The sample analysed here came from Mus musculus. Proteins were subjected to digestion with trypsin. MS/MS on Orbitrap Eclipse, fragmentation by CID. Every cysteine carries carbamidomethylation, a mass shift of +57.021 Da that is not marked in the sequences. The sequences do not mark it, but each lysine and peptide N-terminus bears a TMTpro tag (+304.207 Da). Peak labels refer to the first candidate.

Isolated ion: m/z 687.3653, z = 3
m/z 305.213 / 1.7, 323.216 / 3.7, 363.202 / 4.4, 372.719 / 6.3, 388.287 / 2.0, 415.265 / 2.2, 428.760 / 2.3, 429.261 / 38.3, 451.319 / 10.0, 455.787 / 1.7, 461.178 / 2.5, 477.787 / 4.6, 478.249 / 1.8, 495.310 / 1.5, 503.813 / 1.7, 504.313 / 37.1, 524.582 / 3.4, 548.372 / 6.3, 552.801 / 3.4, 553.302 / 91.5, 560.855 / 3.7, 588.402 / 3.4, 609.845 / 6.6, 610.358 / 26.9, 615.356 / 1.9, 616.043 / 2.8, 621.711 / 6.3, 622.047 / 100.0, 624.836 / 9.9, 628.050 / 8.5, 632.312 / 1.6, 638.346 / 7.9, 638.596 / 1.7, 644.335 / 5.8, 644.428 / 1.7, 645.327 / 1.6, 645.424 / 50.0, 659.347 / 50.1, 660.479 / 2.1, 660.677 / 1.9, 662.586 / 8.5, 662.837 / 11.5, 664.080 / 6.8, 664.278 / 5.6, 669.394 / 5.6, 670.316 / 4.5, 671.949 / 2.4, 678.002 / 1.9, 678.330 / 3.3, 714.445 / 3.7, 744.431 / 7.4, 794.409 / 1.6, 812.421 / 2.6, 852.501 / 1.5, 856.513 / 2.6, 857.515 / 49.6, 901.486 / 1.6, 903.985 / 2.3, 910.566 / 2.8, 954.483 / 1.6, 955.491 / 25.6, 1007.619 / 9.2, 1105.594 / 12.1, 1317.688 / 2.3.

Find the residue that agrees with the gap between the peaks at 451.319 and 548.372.
Measured gap 97.053 versus residue mass 97.053: a match to proline (P).

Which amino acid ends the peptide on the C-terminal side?
That is lysine (K).

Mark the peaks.
451.319: y1 +K
548.372: y2 +P
645.424: y3 +P
323.216: y3++
812.421: y4 +S(ph)
1105.594: y7 +PPV
553.302: y7++
609.845: y8++ +L
955.491: b5
478.249: b5++
624.836: b8++ +PPV
714.445: y4-H3PO4
794.409: y4-H2O
910.566: y6-H3PO4
455.787: y6-H3PO4++
1007.619: y7-H3PO4
504.313: y7-H3PO4++
560.855: y8-H3PO4++
744.431: b4-H3PO4
372.719: b4-H3PO4++
857.515: b5-H3PO4
429.261: b5-H3PO4++
477.787: b6-H3PO4++
1317.688: b9-H3PO4
659.347: b9-H3PO4++
461.178: internal-PPVS(ph)
305.213: intact tag

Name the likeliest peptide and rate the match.
REAT(ph)LPPVS(ph)PPK
Confidence: very strong, 99%

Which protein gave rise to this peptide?
Eukaryotic translation initiation factor 4 gamma 1 (Eif4g1, Q6NZJ6), residues 1223 to 1234.